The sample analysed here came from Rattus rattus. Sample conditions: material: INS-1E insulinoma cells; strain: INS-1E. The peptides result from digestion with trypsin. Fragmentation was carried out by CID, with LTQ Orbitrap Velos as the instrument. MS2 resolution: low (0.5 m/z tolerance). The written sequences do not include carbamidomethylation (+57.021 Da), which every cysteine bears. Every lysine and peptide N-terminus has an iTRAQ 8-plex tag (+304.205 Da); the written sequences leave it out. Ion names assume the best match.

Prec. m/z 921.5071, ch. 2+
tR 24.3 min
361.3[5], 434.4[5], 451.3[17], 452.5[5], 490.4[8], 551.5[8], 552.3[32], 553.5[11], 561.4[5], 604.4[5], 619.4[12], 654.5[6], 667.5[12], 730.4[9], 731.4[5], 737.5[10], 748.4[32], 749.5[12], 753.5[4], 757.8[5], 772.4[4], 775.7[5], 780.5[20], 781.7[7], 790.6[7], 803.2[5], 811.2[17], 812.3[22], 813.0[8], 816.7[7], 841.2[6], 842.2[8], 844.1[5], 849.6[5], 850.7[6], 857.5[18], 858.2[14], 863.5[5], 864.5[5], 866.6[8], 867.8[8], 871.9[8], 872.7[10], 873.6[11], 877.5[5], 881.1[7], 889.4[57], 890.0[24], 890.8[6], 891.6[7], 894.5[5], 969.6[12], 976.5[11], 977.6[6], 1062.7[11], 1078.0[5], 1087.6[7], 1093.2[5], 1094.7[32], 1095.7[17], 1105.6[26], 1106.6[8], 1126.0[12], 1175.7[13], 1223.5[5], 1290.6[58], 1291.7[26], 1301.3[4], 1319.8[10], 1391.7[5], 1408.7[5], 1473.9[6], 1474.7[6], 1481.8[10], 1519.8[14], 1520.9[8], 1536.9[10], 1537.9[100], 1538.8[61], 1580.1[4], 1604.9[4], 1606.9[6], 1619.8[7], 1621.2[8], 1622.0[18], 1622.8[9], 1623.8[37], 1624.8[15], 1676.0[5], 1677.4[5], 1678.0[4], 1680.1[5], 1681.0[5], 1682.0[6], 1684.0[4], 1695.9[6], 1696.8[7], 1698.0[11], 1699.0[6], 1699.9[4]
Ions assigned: 361.3 = y3, 490.4 = y4, 619.4 = y5, 748.4 = y6, 863.5 = y7, 976.5 = y8, 1105.6 = y9, 737.5 = b1, 866.6 = b2, 1094.7 = b4, 1481.8 = b7, 730.4 = y6-H2O, 1087.6 = y9-H2O, 849.6 = b2-NH3, 749.5 = y6 13C, 977.6 = y8 13C, 1095.7 = b4 13C, 1106.6 = y9 13C
Plausible peptides: {"KELDEEESVR": "90%"}
PTMs: only the fixed ones | Formula: C64[13C]14H132N20[15N]2O28 | Theoretical neutral mass: 1840.9992 Da | Error: +0.3 ppm | Bonds covered: 7 of 9 | Protein match: KIF-binding protein (Kifbp, Q4G074)